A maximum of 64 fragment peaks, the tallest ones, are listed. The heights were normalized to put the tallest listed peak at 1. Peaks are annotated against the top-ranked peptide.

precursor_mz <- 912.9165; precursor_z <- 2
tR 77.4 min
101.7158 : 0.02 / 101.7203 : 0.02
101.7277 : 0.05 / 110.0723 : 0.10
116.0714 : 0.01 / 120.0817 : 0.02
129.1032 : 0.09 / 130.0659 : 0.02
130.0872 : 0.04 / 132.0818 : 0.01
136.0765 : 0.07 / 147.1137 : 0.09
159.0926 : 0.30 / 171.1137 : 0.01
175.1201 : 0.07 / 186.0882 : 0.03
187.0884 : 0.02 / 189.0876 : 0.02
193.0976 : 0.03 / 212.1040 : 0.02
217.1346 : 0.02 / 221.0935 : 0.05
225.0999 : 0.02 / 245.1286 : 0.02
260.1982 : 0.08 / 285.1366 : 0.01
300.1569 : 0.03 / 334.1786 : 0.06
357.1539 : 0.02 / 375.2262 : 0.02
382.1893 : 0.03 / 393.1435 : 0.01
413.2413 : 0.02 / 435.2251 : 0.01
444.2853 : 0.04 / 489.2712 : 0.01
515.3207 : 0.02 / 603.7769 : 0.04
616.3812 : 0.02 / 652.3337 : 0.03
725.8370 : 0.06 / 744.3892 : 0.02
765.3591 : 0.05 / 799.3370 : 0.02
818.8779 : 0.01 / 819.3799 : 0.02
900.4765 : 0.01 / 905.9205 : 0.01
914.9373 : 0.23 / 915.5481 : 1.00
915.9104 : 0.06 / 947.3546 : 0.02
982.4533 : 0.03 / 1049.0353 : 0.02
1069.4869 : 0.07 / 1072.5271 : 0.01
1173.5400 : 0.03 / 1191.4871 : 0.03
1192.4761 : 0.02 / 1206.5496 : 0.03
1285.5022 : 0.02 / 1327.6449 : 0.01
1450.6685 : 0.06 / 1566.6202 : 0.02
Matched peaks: y1 +K = 147.1137, y2 +L = 260.1982, y3 +D = 375.2262, y4 +N = 489.2712, y5 +Y = 652.3337, y8 +SQD = 982.4533, y9 +S = 1069.4869, y10 +H = 1206.5496, y10++ = 603.7769, y12 +PF = 1450.6685, y12++ = 725.8370, y13++ +W = 818.8779, b2 +ST = 189.0876, y1-H2O = 129.1032, y1-NH3 = 130.0872, b3-H2O = 357.1539, internal PFH = 382.1893, internal DYN = 393.1435, imm. H = 110.0723, imm. F = 120.0817, imm. Y = 136.0765, imm. W = 159.0926, y13++ isotope = 819.3799
Candidates:
1) STWPFHSSQDYNDLK 99%
Formula: C82H113N21O27
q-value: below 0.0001
From protein: Cullin (CDC53, Q5AJB7)
Protein positions: 528-542

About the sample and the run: The biological source of the sample is Candida albicans. Experimental condition: material: isolated mitochondria; extract: FASP trypsin digest. The peptides come from proteins digested with trypsin. Data were collected with HCD fragmentation on LTQ Orbitrap Elite.